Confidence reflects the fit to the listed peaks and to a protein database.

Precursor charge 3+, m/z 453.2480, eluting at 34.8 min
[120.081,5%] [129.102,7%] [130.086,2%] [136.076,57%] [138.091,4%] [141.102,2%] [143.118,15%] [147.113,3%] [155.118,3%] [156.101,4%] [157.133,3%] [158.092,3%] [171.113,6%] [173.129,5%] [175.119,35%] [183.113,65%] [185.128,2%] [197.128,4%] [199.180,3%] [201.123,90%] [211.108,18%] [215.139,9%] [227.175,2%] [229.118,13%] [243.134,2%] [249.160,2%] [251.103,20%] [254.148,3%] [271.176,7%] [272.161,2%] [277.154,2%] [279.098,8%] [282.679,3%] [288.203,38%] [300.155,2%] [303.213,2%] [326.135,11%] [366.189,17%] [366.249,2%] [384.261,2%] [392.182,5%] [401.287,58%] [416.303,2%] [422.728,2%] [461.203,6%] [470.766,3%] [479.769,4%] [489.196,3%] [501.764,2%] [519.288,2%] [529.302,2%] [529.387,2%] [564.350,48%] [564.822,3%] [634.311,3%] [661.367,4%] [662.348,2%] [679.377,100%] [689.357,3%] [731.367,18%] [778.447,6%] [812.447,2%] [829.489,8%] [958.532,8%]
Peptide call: ELLASLPDESKR
Match confidence: 90%
Elemental formula: C58H100N16O21 | Matched intensity: 12% | Bond coverage: 8 of 11 | Residues whose order the peaks leave open: E1-L2, A4-S5, E9-S10
Annotated peaks: 175.119: y1, 731.367: y6, 366.189: y6(2+), 215.139: a2, 634.311: y5, 158.092: y1-NH3, 243.134: b2, 303.213: y2, 519.288: y4, 422.728: y7(2+), 501.764: y9(2+)

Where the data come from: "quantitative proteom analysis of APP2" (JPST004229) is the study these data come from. Sample origin: Arabidopsis thaliana. Proteins were proteolysed with trypsin. The spectra come from Orbitrap Exploris 480, and fragmentation was by HCD.